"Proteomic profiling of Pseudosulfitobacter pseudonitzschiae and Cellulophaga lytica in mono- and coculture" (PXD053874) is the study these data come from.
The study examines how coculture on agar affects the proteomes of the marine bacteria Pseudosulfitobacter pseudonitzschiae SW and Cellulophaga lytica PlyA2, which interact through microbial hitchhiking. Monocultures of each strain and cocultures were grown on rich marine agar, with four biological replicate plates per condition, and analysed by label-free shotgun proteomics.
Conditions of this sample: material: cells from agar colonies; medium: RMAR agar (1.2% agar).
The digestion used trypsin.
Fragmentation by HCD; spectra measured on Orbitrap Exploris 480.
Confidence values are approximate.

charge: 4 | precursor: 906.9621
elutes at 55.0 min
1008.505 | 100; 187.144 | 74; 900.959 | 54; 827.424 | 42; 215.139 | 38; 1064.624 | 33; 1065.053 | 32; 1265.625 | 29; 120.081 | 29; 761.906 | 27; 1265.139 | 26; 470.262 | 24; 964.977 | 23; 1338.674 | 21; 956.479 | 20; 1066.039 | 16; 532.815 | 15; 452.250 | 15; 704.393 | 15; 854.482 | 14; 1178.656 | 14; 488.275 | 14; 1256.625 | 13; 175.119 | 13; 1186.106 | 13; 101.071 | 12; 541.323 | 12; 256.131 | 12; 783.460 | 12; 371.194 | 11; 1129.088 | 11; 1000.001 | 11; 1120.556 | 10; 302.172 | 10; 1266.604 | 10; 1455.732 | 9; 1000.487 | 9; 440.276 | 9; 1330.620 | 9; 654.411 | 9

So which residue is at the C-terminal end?
The residue is arginine (R).

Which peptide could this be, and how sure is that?
* TLSSVINSFFGTNQLSQFMDQTNPLAEITHKR (0.99)

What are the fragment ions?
[(175.119, "y1"), (440.276, "y3"), (541.323, "y4"), (654.411, "y5"), (783.460, "y6"), (854.482, "y7"), (1064.624, "y9"), (532.815, "y9 2+"), (1178.656, "y10"), (704.393, "y12 2+"), (761.906, "y13 2+"), (827.424, "y14 2+"), (900.959, "y15 2+"), (964.977, "y16 2+"), (1008.505, "y17 2+"), (1065.053, "y18 2+"), (1129.088, "y19 2+"), (1186.106, "y20 2+"), (1265.139, "y22 2+"), (1338.674, "y23 2+"), (1455.732, "y25 2+"), (215.139, "b2"), (302.172, "b3"), (488.275, "b5"), (956.479, "y16-NH3 2+"), (1000.001, "y17-NH3 2+"), (1120.556, "y19-NH3 2+"), (1256.625, "y22-NH3 2+"), (371.194, "b4-H2O"), (470.262, "b5-H2O"), (187.144, "a2"), (101.071, "immonium Q"), (120.081, "immonium F")]